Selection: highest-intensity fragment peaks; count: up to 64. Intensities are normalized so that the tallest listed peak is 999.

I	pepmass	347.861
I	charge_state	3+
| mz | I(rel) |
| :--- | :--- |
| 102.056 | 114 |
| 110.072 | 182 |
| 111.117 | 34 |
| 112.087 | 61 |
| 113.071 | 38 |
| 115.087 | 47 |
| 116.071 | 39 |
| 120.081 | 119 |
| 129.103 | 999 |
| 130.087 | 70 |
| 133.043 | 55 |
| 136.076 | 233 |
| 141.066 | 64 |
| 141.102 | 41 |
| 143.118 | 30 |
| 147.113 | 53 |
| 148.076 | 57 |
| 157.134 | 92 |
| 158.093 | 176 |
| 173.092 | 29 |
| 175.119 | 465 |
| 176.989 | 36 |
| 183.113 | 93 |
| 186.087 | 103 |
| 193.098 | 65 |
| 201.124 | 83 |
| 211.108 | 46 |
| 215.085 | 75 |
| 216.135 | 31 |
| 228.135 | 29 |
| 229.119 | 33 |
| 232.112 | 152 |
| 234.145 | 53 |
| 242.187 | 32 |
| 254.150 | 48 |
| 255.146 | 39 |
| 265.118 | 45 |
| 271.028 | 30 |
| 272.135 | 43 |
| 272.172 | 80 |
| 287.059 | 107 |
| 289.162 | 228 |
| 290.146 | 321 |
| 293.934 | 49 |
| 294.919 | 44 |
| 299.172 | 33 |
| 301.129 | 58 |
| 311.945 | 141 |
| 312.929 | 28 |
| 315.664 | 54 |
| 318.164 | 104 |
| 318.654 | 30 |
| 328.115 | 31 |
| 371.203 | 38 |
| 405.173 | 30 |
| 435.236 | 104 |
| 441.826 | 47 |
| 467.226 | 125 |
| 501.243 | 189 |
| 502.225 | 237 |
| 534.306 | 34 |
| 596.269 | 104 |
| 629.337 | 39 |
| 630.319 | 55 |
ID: LNALKPDN[+0.9840]R
Match probability: 98%
Modifications: deamidation on N8
Formula: C44H76N14O15
Monoisotopic mass: 1040.5615 Da
Explained intensity: 25%
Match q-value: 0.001
Stretches of unproven order: L1-N2
Annotation: 175.119 is y1; 290.146 is y2; 502.225 is y4; 158.093 is y1-NH3; 112.087 is Imm-R-NH3; 630.319 is y5; 315.664 is y5²⁺; 211.108 is b2-NH3; 272.135 is y2-H2O; 299.172 is b3; 328.115 is int PDN[+0.9840]; 405.173 is y3; 228.135 is b2

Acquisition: Enzyme used for proteolysis: trypsin.